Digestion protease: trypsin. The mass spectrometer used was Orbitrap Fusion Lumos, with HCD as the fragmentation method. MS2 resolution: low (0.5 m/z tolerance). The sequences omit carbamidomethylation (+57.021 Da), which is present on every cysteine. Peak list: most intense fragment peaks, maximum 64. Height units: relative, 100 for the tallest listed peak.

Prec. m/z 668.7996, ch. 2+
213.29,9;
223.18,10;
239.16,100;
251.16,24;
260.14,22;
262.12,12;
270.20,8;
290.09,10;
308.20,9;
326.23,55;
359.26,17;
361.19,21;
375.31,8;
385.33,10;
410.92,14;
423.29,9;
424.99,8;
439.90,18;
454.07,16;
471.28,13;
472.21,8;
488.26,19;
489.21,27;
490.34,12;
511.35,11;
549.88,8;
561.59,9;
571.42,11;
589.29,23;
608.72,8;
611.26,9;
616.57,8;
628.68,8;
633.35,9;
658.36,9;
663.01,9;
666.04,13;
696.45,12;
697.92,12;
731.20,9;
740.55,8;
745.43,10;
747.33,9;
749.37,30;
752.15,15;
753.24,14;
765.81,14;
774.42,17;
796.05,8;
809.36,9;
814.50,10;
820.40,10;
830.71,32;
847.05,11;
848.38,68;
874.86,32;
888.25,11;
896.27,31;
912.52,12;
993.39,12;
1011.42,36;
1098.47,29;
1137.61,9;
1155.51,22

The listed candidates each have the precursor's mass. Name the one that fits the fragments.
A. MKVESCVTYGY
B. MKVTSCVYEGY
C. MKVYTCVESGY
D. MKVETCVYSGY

D (MKVETCVYSGY). b and y ions matched: 7 for A, 6 for B, 8 for C and 15 for D.

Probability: 0.99
Identified fragments: 239.16: y_2, 848.38: b_7, 326.23: y_3, 1011.42: b_8, 749.37: b_6, 1098.47: b_9, 489.21: y_4, 589.29: b_5, 260.14: b_2, 1155.51: b_10, 488.26: b_4, 359.26: b_3, 471.28: b_4-17 or y_4-18, 490.34: y_4 13C, 993.39: b_8-18, 820.40: a_7